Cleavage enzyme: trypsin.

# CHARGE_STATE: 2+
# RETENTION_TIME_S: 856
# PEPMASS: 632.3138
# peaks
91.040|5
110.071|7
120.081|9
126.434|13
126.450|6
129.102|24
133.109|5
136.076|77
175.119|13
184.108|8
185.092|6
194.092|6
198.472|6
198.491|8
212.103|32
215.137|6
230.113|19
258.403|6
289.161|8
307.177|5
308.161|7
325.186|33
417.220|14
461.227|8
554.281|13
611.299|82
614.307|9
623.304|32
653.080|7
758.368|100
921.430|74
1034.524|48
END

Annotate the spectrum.
y1 +R	175.119
y2 +N	289.161
y3 +Q	417.220
y4 +H	554.281
y5 +G	611.299
y6 +F	758.368
y7 +Y	921.430
y8 +L	1034.524
b2 +QT	230.113
b2-H2O	212.103
b3-H2O	325.186
prec-H2O 2+	623.304
int(TL)	215.137
imm H	110.071
imm F	120.081
imm Y	136.076

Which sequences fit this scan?
QTLYFGHQNR
Est. probability: 99%

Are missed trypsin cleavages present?
No missed sites.

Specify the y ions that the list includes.
y1, y2, y3, y4, y5, y6, y7 and y8.

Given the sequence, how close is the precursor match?
The deviation from the calculated m/z of 632.3151 is -2.0 ppm.